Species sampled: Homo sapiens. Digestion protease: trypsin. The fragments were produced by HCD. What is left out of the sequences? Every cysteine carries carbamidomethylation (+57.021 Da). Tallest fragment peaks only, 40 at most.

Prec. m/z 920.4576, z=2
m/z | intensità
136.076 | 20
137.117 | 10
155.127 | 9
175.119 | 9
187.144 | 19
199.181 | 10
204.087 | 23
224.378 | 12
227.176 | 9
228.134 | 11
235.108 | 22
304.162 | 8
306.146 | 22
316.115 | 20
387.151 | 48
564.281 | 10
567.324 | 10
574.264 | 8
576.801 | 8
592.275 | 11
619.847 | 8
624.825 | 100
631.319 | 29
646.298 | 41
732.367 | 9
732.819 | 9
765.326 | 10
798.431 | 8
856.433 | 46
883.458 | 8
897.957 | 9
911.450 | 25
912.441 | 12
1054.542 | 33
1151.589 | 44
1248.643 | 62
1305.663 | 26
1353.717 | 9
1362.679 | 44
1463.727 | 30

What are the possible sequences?
YAAATGGPPPTPLPNMER
Confidence: secure, 99%

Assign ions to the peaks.
136.08 is imm Y; 175.12 is y1; 235.11 is b2; 304.16 is y2; 306.15 is b3; 564.28 is a7; 574.26 is b7-H2O; 592.28 is b7; 624.83 is y11^2+; 646.30 is y5; 732.37 is y14^2+; 856.43 is y7; 911.45 is parent-H2O^2+; 1054.54 is y9; 1151.59 is y10; 1248.64 is y11; 1305.66 is y12; 1362.68 is y13; 1463.73 is y14